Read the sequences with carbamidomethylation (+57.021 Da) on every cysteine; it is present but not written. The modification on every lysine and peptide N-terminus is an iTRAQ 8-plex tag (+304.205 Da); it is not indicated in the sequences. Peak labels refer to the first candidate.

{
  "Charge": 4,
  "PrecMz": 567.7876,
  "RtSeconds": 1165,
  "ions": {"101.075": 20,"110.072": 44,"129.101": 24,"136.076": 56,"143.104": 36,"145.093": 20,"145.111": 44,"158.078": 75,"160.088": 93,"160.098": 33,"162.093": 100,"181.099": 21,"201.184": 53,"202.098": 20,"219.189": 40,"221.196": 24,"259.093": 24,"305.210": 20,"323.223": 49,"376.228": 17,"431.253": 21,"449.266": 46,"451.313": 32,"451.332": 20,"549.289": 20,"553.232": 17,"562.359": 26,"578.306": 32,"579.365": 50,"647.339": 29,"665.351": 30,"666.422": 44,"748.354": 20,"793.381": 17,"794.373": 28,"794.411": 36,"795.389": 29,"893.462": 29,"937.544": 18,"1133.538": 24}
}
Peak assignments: Imm-Y (136.076), cleaved tag (305.210), b2-18 (431.253), b2 (449.266), y1 (451.313), y2-17 (562.359), b3 (578.306), y2 (579.365), b4-18 (647.339), b4 (665.351), y3 (666.422), y11-18(2+) (793.381), b5 (794.373), b6 (893.462), y6 (937.544)
Potential peptides:
1) SGESEVYQM[+15.9949]GDVSQK (confidence 0.99)
Calculated mass: 2267.1201 Da | Mass error: +0.5 ppm | Share of listed intensity explained: 35% | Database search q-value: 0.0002 | Organism: Felis catus | Observed mass: 2267.121 Da | Order not shown by the fragments: S1-G2, Y7-M9, G10-V12

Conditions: Organism: Felis catus. Digestion protease: trypsin. The instrument in this experiment was TripleTOF 5600.